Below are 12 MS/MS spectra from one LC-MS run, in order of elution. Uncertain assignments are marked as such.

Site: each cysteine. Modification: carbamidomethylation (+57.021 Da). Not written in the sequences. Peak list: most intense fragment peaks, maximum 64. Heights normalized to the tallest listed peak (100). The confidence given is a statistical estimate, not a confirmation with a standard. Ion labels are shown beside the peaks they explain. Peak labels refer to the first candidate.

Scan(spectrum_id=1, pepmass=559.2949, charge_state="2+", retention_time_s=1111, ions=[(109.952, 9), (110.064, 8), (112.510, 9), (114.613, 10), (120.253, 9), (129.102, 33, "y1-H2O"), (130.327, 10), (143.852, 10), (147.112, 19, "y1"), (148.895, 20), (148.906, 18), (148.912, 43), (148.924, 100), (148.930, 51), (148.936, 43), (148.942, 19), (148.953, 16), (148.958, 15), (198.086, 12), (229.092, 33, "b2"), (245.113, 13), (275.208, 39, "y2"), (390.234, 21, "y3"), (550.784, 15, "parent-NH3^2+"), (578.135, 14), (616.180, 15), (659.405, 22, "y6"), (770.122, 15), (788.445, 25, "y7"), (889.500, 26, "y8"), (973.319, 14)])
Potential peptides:
- NNTEGVIDKK: 99%
Bonds covered: 6 of 9 | Observed mass: 1116.575 Da | Order taken from the database: G5-I7

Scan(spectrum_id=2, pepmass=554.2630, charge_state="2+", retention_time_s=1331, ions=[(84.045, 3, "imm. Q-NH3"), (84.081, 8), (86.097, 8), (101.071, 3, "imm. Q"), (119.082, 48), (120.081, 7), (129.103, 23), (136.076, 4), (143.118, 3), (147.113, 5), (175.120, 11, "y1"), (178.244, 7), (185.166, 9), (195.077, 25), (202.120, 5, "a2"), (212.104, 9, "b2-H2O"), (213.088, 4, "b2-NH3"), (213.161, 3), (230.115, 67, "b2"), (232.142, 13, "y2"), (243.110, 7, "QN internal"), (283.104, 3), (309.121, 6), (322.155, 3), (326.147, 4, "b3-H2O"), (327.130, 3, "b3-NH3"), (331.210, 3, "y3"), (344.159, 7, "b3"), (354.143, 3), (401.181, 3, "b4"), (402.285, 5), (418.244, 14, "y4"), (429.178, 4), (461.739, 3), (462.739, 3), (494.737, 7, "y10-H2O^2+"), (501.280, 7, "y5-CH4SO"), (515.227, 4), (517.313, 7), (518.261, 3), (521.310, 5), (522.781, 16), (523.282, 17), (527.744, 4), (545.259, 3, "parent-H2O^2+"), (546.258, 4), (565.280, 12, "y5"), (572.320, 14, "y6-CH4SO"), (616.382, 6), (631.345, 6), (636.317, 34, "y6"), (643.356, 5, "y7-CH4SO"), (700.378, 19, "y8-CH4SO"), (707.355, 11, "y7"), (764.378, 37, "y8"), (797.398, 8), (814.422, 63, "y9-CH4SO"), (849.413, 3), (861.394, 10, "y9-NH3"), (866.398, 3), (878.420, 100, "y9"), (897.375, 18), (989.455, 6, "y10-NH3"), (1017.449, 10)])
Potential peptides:
- TQNGAAM(ox)SVGR: 99%
Bonds covered: 9 of 10 | Observed mass: 1106.511 Da | Order taken from the database: T1-Q2

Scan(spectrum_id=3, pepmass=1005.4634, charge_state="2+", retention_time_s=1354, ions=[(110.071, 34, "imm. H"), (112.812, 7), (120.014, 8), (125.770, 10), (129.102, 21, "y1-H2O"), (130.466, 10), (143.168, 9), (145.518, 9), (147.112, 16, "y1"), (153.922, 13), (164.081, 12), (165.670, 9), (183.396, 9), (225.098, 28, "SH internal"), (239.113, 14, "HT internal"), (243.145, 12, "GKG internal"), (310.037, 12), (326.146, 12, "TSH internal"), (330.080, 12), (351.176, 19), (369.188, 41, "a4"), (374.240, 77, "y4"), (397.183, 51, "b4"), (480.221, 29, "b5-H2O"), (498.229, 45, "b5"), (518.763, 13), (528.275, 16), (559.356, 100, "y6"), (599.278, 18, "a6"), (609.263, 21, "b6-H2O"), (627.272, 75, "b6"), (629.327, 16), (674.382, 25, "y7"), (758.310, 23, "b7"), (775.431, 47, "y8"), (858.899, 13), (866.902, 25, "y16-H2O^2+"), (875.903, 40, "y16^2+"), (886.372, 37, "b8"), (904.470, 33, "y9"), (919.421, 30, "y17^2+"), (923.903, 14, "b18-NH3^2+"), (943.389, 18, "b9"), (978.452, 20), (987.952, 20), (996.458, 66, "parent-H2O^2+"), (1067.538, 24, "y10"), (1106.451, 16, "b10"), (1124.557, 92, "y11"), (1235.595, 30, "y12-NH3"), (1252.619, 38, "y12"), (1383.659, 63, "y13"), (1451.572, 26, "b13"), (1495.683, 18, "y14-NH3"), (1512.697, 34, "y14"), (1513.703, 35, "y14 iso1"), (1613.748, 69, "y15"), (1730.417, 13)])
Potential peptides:
- ATSHTEMQGYETDGKGGIK: 99%
Bonds covered: 14 of 18 | Observed mass: 2008.912 Da | Order taken from the database: A1-T2, G14-K15, G16-I18

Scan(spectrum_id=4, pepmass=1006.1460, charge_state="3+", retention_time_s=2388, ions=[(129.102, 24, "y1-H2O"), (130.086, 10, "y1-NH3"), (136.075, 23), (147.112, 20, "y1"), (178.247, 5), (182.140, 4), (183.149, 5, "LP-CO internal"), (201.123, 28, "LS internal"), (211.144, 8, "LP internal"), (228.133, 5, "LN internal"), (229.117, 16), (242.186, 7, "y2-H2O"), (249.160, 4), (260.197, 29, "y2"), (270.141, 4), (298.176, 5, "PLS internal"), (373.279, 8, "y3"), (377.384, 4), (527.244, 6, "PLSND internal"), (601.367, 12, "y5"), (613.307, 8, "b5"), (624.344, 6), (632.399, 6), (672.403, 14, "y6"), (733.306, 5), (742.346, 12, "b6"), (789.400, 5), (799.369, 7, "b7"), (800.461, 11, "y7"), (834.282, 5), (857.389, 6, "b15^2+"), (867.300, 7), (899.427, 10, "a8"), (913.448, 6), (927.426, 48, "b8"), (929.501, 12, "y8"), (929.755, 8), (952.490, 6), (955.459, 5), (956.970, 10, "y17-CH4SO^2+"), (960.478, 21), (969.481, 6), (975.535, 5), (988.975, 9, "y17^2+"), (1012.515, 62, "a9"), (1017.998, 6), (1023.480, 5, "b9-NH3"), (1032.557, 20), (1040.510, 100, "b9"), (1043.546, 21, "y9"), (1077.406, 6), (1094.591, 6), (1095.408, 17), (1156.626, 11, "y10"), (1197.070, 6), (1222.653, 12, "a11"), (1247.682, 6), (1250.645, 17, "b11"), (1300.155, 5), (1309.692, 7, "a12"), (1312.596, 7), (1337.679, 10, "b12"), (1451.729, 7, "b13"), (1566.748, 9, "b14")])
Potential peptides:
- VRNENEGQLPLSNDM(ox)M(ox)LNEQANNILK: 90%
Bonds covered: 19 of 25 | Observed mass: 3015.416 Da | Order taken from the database: V1-N5, P10-L11

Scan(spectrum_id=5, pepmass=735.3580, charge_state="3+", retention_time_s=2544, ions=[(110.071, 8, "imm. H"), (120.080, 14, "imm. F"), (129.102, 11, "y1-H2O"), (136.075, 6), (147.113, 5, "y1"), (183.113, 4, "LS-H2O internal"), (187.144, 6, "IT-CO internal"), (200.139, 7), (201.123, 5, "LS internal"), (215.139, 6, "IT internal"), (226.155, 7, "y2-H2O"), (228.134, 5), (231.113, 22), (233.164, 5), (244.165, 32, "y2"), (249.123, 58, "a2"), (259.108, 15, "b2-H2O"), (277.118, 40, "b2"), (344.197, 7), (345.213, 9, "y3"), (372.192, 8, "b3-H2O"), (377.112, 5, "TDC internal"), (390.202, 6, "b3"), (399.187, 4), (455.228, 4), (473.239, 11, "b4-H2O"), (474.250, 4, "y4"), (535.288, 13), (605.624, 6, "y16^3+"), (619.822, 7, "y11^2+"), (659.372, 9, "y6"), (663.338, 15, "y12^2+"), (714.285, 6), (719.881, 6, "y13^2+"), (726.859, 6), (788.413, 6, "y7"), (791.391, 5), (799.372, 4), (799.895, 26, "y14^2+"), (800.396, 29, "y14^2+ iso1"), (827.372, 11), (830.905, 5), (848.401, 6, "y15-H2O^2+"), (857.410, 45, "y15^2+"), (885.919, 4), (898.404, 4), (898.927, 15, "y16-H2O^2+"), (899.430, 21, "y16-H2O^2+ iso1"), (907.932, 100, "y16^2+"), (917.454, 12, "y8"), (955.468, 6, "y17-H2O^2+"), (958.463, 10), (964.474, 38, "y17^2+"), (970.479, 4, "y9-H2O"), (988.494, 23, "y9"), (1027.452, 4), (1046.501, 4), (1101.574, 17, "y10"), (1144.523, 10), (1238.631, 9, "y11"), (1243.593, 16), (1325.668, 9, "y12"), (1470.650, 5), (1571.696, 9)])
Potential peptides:
- EFITDCLSHLAEEGKETPK: 99%
Bonds covered: 16 of 18 | Observed mass: 2203.052 Da | Order taken from the database: E1-F2, G14-K15

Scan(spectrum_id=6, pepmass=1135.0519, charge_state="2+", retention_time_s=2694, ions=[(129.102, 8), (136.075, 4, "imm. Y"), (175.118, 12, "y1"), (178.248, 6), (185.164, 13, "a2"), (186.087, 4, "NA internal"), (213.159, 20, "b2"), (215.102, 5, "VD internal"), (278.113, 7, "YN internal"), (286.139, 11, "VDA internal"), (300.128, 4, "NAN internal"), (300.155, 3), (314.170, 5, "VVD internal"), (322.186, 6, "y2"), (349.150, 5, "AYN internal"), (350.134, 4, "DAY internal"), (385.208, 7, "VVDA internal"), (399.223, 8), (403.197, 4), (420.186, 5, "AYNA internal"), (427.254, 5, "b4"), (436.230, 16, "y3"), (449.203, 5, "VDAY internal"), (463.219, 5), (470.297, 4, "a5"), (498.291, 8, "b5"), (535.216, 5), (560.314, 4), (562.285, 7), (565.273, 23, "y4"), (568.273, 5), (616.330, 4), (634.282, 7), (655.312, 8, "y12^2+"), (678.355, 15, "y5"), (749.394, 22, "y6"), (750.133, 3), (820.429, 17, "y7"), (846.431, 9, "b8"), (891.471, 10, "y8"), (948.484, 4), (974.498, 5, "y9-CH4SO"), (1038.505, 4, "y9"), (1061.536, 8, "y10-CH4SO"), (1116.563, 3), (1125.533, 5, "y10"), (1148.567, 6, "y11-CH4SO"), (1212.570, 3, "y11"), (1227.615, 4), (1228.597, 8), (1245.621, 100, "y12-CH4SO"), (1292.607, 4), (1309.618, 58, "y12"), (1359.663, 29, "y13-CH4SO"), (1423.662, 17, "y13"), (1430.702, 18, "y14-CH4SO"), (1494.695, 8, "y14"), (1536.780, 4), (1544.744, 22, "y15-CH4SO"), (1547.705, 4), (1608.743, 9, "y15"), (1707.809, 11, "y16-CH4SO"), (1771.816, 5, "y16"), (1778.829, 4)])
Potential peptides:
- LVVDAYNANPSSM(ox)AAAIENFR: 99%
Bonds covered: 18 of 20 | Observed mass: 2268.089 Da | Order taken from the database: L1-V2, V3-D4

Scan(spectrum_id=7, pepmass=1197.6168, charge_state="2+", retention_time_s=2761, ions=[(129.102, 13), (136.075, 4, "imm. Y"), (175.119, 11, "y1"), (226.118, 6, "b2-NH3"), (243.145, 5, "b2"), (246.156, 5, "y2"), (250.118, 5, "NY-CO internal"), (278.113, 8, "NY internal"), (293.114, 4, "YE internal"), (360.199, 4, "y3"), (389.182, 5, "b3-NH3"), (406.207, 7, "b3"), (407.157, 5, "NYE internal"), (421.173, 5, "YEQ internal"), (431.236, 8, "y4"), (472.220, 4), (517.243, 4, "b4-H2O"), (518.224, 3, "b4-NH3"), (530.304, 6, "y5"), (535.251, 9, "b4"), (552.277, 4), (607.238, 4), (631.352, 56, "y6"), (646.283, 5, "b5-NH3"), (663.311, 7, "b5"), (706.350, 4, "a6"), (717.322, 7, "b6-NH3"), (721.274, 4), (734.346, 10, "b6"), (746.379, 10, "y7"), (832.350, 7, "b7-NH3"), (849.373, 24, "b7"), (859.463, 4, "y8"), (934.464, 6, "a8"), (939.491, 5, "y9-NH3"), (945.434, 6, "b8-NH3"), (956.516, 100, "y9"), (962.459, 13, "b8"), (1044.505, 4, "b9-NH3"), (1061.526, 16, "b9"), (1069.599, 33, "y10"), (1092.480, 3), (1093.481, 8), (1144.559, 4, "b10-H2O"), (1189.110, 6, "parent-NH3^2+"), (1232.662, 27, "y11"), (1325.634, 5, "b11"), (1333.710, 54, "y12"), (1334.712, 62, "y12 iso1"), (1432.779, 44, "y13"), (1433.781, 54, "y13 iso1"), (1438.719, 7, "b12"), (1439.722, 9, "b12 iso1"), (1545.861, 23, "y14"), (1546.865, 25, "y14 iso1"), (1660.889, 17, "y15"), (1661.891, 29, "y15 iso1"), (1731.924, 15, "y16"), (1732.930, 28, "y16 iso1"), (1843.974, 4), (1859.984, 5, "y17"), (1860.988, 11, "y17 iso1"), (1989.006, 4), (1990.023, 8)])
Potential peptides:
- KNYEQADIVTYLPIDTVANAR: 99%
Bonds covered: 19 of 20 | Observed mass: 2393.219 Da | Order taken from the database: K1-N2

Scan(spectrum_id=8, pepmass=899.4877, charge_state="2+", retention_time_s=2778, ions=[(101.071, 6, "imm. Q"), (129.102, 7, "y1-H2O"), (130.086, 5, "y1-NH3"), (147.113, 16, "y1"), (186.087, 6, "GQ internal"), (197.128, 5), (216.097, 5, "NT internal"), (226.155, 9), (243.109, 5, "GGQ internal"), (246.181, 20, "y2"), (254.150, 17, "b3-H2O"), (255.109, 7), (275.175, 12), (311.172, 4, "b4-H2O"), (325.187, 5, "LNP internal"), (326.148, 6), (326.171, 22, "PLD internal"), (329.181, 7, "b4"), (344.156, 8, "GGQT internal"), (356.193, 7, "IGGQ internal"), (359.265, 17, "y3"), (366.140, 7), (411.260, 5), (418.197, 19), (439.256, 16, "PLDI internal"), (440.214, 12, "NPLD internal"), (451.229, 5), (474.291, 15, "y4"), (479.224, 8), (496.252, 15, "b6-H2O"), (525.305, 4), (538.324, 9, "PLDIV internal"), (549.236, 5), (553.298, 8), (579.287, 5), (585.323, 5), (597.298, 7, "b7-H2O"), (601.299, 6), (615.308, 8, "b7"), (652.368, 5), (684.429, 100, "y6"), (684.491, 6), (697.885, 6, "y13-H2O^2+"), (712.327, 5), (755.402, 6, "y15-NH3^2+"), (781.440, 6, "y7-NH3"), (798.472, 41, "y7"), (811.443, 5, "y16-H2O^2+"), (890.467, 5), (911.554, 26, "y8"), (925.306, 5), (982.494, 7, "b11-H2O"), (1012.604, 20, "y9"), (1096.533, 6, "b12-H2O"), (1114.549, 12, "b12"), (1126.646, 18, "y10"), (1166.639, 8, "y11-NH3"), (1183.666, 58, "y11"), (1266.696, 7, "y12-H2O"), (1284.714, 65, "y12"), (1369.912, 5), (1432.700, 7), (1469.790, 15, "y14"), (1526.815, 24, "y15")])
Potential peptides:
- GTIGGQTGNTLNPLDIVK: 99%
Bonds covered: 13 of 17 | Observed mass: 1796.961 Da | Order taken from the database: G1-I3, G5-Q6, P13-L14

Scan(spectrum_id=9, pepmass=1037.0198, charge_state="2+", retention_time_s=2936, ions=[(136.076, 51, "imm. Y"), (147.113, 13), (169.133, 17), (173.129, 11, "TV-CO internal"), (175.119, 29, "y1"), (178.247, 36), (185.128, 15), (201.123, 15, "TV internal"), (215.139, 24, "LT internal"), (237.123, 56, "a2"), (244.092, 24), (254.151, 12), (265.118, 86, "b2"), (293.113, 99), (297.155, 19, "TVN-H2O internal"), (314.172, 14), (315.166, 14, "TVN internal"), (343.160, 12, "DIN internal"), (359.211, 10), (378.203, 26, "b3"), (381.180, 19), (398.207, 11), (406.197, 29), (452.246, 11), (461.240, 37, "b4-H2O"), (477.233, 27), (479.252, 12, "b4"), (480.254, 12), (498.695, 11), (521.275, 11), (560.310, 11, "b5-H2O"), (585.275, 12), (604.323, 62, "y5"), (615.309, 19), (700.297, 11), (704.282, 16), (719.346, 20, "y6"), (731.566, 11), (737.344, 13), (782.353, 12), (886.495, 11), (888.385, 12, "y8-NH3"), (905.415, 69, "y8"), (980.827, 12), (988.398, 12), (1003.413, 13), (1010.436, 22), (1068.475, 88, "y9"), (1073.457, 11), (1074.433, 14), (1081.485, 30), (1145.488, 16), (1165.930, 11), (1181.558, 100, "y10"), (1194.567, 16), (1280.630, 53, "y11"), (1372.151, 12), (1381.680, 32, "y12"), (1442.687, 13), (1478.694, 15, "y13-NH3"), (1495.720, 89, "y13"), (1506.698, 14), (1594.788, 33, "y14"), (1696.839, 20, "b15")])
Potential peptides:
- TYLTVNTVIYGEDINAMR: 99%
Bonds covered: 13 of 17 | Observed mass: 2072.025 Da | Order taken from the database: T1-Y2, G11-E12, I14-N15, A16-M17

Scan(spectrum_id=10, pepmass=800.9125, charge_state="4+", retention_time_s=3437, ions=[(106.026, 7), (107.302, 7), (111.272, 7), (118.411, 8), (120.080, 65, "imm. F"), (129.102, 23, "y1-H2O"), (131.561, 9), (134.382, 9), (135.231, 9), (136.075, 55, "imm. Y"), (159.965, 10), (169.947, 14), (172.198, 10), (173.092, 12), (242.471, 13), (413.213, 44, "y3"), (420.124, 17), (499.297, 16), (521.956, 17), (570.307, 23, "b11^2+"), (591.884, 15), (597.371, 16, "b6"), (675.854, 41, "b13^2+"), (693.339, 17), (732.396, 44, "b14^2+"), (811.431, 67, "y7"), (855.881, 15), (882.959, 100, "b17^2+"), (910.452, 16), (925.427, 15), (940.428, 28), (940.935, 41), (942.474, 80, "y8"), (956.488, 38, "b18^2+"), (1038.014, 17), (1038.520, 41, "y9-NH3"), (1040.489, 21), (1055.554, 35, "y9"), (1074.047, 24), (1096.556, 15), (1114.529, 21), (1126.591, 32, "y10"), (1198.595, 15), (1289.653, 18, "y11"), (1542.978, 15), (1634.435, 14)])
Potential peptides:
- KGVAQIKPDSDPNIVSDFYAIMGDILHEK: 90%
Bonds covered: 11 of 28 | Observed mass: 3199.621 Da | Order taken from the database: K1-I6, K7-D11, P12-N13, V15-D17, G23-L26, H27-K29

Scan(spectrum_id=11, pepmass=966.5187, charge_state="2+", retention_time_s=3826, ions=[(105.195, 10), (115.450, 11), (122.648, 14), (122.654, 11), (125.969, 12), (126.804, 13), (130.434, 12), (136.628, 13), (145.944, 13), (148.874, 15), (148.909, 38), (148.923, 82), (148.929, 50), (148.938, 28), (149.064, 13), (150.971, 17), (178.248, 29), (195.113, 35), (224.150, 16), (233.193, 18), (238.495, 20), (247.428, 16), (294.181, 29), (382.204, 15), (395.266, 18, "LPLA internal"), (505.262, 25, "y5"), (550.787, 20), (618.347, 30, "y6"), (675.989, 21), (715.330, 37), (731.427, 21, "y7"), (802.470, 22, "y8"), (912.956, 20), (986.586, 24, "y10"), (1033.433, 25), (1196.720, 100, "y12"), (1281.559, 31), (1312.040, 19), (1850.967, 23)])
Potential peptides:
- EGSSFDLPLAIAILGATEK: 90%
Bonds covered: 6 of 18 | Observed mass: 1931.023 Da | Order taken from the database: E1-L7, P8-L9, A10-I11, G15-K19

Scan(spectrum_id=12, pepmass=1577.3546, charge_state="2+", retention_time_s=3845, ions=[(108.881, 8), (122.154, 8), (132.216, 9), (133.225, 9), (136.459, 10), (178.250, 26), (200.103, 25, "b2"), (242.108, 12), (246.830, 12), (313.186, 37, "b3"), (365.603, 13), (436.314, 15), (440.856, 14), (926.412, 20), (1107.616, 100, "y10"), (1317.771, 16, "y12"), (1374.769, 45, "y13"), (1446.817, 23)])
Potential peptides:
- AQILPSGVNDQLDLLMAGPIPPNPTELIAR: 60%
Observed mass: 3152.695 Da

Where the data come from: The specimen is from Prevotella intermedia ATCC 25611 = DSM 20706. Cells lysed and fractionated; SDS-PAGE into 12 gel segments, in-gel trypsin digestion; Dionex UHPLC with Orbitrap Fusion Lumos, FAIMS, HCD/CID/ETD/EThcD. Recorded for this sample: strain: ATCC 25611. Digestion of the proteins employed trypsin. The instrument used was Orbitrap Fusion Lumos.